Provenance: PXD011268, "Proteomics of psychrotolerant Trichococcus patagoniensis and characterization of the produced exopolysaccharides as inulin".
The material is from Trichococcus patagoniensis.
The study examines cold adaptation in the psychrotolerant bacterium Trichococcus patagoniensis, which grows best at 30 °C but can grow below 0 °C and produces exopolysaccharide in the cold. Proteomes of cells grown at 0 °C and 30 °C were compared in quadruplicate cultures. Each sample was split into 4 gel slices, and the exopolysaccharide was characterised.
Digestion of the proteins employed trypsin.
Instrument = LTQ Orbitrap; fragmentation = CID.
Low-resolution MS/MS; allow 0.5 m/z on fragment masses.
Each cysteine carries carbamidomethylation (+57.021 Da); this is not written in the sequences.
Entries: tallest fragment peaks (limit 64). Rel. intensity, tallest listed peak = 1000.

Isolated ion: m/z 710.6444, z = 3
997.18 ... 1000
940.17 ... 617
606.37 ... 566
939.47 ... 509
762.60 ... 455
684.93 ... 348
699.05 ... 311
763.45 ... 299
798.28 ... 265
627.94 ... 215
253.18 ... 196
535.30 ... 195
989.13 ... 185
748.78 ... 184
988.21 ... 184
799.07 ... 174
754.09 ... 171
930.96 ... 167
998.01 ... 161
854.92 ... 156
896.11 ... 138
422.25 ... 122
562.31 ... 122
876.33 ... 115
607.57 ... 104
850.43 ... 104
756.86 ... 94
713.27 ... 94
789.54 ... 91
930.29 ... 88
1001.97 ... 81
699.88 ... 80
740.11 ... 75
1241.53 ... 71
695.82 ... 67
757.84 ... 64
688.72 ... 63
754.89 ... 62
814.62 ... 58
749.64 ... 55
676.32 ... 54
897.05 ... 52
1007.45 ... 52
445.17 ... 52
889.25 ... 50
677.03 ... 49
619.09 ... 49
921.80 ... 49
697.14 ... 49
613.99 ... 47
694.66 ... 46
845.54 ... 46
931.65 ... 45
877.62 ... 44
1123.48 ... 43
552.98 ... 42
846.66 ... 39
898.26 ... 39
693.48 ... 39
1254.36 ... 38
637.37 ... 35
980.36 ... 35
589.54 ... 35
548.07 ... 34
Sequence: HDSYDRDSFMNGVALSCR
Probability correct: 99%
Runners-up: nothing close
Calculated monoisotopic mass: 2128.9055 Da; Mass error: +2.8 ppm; Intensity explained: 58%; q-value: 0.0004; From protein: 4-hydroxy-tetrahydrodipicolinate reductase (dapB, A0A2T5ILL8); Protein positions: 229-246; Neutral mass: 2128.911 Da; Stretches of unproven order: R6-D7, S8-F9, S16-R18
Labelled peaks: 253.18 b2+, 422.25 y3+, 445.17 b7++, 535.30 y4+, 562.31 b9++, 606.37 y5+, 607.57 y5+ isotope, 627.94 b10++, 684.93 b11++, 713.27 b12++, 754.09 b13-H2O++, 756.86 y13++, 762.60 y7+, 789.54 b14-H2O++, 798.28 b14++, 814.62 y14++, 854.92 b15++, 896.11 y15++, 939.47 y16++, 988.21 y17-H2O++, 997.18 y17++, 1007.45 y9+, 1123.48 b9+, 1241.53 y11+